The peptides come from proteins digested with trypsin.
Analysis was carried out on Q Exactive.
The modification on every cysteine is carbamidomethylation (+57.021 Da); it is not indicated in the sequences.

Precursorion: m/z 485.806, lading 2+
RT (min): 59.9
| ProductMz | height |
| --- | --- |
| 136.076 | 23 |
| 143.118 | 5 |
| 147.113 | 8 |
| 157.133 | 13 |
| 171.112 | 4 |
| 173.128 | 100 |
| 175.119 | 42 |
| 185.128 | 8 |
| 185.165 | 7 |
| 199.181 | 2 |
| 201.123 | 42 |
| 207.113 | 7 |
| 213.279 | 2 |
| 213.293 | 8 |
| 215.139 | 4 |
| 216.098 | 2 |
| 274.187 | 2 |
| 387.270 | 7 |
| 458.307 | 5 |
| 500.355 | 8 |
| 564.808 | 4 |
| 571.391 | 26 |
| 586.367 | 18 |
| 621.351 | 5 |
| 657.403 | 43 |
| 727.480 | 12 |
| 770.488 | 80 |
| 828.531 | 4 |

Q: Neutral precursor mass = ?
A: Neutral mass = 2 × (m/z − 1.00728) = 969.597 Da.

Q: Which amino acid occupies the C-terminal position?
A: R = arginine.

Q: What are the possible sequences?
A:
1. TVLAQALVR 99%

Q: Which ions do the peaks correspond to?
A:
mz,ion
173.13,a2
770.49,y7
657.40,y6
201.12,b2
175.12,y1
586.37,y5
157.13,internal LA-CO
185.13,internal LA
387.27,y3
458.31,y4
274.19,y2